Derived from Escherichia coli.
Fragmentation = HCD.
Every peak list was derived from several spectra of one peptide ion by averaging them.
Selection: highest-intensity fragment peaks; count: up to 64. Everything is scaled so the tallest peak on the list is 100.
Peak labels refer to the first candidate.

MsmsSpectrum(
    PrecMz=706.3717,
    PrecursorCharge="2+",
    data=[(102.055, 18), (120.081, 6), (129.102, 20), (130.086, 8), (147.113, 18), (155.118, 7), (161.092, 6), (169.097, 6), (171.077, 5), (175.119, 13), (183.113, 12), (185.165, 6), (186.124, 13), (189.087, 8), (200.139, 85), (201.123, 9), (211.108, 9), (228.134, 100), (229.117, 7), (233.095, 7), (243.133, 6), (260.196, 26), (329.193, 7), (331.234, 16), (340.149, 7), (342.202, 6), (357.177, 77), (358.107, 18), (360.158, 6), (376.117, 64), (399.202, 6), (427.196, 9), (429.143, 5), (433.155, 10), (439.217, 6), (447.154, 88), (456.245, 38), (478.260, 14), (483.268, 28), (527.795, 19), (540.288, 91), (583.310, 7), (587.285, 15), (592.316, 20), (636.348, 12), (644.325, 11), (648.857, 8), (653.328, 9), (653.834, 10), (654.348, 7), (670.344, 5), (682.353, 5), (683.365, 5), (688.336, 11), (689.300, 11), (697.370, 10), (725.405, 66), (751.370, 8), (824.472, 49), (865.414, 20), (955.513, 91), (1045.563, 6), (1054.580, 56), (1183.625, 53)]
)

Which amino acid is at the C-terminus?
R = arginine.

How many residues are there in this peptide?
Number of residues: 13.

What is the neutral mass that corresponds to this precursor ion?
A neutral mass of 1410.729 Da follows from (m/z − 1.00728) × 2.

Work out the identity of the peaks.
- y1 +R, 175.119
- y3 +PG, 329.193
- y5 +PG, 483.268
- y6 +G, 540.288
- b2 +NL, 228.134
- b3 +E, 357.177
- b4 +V, 456.245
- b5 +M, 587.285
- b2-NH3, 211.108
- b3-NH3, 340.149
- b4-NH3, 439.217
- a2, 200.139
- precursor-H2O++, 697.370
- internal LEV, 342.202
- internal EVM, 360.158
- Imm-E, 102.055

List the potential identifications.
NLEVMVK[Carboxymethyl]GPGPGR - confident